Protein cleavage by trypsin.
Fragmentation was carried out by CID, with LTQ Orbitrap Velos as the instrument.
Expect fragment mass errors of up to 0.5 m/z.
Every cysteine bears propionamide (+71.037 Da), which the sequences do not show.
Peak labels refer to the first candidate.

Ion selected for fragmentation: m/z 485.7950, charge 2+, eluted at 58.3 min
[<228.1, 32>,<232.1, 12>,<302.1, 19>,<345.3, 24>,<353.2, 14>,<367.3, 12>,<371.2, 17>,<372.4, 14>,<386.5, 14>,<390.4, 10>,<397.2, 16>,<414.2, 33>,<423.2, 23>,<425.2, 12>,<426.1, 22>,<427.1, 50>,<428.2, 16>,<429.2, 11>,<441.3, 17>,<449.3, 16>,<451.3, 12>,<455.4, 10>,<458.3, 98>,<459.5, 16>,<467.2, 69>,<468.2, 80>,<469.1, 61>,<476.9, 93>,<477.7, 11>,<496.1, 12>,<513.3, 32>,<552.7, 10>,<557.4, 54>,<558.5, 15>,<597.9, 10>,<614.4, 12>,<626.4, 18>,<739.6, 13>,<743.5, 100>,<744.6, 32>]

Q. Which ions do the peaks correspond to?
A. 232.1 (y2 +GR); 345.3 (y3 +L); 458.3 (y4 +I); 557.4 (y5 +V); 743.5 (y6 +W); 228.1 (b2 +IN); 414.2 (b3 +W); 513.3 (b4 +V); 626.4 (b5 +I); 739.6 (b6 +L); 441.3 (y4-NH3); 397.2 (b3-NH3); 476.9 (parent-H2O^2); 459.5 (y4 M+1); 558.5 (y5 M+1); 744.6 (y6 M+1)

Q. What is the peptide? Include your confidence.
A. {"INWVILGR": "secure"}

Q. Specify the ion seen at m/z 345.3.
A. That peak, m/z 345.3, is y3: the last 3 residues (LGR), charge 1+.